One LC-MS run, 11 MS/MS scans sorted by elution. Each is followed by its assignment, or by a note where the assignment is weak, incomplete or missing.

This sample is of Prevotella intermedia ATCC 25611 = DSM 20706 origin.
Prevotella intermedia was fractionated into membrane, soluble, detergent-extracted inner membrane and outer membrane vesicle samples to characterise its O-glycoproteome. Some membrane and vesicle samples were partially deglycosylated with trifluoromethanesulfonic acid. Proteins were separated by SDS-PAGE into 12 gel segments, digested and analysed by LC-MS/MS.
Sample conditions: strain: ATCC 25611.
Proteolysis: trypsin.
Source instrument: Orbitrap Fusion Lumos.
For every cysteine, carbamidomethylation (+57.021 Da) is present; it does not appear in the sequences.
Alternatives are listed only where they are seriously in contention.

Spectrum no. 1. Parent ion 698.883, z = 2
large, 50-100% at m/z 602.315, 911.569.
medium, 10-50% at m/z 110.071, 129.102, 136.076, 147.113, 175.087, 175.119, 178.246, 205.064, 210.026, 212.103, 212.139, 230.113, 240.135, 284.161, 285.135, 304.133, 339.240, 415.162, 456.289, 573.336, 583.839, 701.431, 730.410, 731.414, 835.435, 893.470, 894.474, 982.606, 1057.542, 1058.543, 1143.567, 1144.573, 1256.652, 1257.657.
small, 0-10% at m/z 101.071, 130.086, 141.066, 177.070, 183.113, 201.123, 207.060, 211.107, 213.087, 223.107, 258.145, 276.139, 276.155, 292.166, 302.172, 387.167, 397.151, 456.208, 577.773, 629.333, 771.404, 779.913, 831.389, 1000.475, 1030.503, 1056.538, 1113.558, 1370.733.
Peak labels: nothing assigned
Candidate peptides: no peptide assigned
Neutral mass: 1395.751 Da
A peptide near this m/z would explain some peaks: M[Oxidation]GVTQSTILSYYKPTQEK, 3+, precursor 697.35. Ions: y_1 147.113, b_2 205.064, y_2 276.155, b_3 304.133, y_5 602.315, y_6 730.410, y_7 893.470, y_8 1056.538, y_9 1143.567, y_10 1256.652

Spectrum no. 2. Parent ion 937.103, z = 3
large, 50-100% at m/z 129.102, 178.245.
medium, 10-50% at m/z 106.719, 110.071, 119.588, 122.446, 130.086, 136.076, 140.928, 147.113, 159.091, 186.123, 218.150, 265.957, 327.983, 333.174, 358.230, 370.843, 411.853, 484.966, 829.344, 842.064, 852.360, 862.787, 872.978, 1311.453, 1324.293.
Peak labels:
147.113	y_1
218.150	y_2
333.174	y_3
129.102	y_1-H2O
130.086	y_1-NH3
136.076	imm. Y
Candidate peptides:
  KEFEADGYEVVELSYSSCAGVRDAK [toss-up]
Neutral mass: 2808.287 Da

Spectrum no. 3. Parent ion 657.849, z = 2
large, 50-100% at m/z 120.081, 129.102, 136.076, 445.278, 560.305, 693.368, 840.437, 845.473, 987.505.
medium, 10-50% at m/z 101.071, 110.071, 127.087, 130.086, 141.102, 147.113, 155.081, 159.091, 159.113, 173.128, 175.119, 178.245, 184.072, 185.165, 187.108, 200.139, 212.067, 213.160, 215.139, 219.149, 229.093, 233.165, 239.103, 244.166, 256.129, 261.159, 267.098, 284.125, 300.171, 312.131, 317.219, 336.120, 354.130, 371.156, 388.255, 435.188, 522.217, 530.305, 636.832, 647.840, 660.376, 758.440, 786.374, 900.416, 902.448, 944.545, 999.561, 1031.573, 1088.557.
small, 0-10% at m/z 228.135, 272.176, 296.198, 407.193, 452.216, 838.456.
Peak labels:
175.119	y_1
530.305	y_4
693.368	y_5
452.216	b_4
173.128	a_2
101.071	imm. Q
110.071	imm. H
136.076	imm. Y
Candidate peptides:
  TVHNAVYQVQR [toss-up]
Neutral mass: 1313.683 Da

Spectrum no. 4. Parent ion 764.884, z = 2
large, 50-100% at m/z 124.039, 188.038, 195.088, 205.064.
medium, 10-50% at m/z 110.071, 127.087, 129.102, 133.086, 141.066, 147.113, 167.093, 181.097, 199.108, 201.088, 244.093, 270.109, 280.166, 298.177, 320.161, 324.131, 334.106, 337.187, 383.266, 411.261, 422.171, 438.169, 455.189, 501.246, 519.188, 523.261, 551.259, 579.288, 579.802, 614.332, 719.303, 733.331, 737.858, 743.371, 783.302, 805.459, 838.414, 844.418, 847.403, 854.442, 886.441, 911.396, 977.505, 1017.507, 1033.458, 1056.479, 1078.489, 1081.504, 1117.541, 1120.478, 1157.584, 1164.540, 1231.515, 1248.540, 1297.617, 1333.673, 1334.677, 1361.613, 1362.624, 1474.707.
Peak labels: nothing assigned
Candidate peptides: unidentified
Neutral mass: 1527.753 Da
A peptide near this m/z would explain some peaks: GM[Oxidation]ENAPTVILQSHIDM[Oxidation]VCDK, 3+, precursor 764.02. Ions: y_1 147.113, b_2 205.064, b_3 334.106, y_3 422.171, b_5 519.188, y_6 783.302, y_9 1120.478, y_10 1248.540, y_11 1361.613, y_12 1474.707

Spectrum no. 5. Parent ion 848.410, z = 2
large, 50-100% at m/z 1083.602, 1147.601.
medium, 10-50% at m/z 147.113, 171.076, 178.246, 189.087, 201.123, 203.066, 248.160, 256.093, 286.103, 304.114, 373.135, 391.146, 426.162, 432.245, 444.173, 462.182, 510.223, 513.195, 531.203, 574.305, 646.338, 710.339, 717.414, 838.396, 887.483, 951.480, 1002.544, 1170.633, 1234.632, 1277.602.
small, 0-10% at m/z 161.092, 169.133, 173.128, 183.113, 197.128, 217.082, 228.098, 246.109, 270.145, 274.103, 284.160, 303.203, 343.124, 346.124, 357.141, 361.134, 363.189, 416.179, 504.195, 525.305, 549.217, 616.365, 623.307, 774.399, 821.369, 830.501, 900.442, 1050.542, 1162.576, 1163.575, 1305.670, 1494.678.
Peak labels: nothing assigned
Candidate peptides: no peptide assigned
Neutral mass: 1694.805 Da

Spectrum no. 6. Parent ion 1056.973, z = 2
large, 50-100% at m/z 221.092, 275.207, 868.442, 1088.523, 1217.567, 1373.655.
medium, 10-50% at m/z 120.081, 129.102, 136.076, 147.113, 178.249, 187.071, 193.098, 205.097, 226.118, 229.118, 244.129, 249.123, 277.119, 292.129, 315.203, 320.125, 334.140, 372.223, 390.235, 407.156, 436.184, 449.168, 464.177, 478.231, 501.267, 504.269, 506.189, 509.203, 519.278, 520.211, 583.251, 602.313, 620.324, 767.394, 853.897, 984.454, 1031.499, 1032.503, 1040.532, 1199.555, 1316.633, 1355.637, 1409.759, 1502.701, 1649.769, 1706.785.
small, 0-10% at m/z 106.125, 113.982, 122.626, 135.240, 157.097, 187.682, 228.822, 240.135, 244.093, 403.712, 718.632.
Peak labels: nothing assigned
Candidate peptides: no peptide assigned
Neutral mass: 2111.931 Da

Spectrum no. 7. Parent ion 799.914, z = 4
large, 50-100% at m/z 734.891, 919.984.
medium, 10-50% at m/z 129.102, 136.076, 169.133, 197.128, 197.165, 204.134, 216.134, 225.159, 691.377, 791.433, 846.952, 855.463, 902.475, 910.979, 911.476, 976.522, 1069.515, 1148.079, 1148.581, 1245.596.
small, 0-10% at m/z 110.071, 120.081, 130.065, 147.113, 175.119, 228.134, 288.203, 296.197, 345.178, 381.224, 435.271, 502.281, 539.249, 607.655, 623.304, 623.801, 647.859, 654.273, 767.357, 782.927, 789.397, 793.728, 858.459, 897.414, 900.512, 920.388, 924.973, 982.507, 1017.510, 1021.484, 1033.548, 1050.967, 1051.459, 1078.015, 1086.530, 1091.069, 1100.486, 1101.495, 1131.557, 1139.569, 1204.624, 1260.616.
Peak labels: nothing assigned
Candidate peptides: no confident match
Neutral mass: 3195.627 Da

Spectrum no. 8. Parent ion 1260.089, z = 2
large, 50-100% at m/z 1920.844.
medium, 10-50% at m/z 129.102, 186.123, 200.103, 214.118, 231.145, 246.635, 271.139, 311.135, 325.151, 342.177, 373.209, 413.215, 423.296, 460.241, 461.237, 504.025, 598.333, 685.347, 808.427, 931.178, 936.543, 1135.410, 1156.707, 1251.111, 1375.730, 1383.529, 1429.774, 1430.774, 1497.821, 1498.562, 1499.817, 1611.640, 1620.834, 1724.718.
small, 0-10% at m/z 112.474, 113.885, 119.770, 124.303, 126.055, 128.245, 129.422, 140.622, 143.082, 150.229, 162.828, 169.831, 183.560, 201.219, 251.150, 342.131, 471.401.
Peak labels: nothing assigned
Candidate peptides: no reliable match
Neutral mass: 2518.163 Da

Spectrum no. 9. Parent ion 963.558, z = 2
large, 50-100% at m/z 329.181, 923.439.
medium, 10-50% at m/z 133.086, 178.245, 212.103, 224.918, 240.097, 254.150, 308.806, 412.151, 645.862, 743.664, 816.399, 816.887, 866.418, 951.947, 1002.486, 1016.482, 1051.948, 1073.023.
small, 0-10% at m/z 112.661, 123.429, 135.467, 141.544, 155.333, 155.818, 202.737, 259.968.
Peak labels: nothing assigned
Candidate peptides: no peptide assigned
Neutral mass: 1925.101 Da

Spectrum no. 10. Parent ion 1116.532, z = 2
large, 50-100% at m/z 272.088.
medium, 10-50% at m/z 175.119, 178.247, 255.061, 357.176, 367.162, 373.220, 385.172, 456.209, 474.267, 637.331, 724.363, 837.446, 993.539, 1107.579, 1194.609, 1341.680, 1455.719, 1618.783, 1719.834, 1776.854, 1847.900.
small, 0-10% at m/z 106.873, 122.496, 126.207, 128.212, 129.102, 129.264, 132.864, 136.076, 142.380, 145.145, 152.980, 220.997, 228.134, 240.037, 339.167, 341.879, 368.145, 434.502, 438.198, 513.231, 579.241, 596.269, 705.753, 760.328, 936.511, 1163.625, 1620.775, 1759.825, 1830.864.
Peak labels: nothing assigned
Candidate peptides: not identified
Neutral mass: 2231.049 Da

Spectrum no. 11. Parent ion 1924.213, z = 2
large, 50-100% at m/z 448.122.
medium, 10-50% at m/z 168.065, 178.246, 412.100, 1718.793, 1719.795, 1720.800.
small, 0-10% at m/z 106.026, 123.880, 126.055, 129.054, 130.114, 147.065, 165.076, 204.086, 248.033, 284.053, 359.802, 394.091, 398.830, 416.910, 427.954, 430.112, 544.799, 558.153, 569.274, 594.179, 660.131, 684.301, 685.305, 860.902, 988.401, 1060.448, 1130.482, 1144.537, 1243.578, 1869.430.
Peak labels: nothing assigned
Candidate peptides: unidentified
Neutral mass: 3846.411 Da